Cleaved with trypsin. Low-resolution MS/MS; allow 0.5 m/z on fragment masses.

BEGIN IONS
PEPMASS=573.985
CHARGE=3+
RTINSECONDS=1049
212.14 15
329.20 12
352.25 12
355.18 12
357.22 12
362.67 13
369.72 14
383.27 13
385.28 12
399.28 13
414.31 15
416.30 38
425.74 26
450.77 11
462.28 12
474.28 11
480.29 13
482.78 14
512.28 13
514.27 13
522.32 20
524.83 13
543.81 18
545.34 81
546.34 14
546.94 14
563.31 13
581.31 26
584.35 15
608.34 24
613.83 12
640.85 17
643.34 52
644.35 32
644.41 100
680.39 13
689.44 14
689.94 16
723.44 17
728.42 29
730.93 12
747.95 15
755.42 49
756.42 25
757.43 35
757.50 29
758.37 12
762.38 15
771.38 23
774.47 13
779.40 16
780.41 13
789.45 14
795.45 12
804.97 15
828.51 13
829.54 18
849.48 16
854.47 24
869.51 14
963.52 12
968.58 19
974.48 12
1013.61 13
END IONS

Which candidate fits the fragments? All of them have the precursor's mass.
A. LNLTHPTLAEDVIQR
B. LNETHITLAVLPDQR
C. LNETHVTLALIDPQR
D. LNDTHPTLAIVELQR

Option D. Matched b and y fragment ions: 4 for A, 5 for B, 5 for C and 10 for D.

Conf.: 0.98
Ions assigned: [(399.28, "y3-NH3"), (416.30, "y3"), (545.34, "y4"), (546.34, "y4 iso1"), (563.31, "b5-H2O"), (581.31, "b5"), (644.41, "y5"), (689.44, "y12^2"), (757.43, "y6"), (779.40, "b7"), (828.51, "y7"), (963.52, "b9")]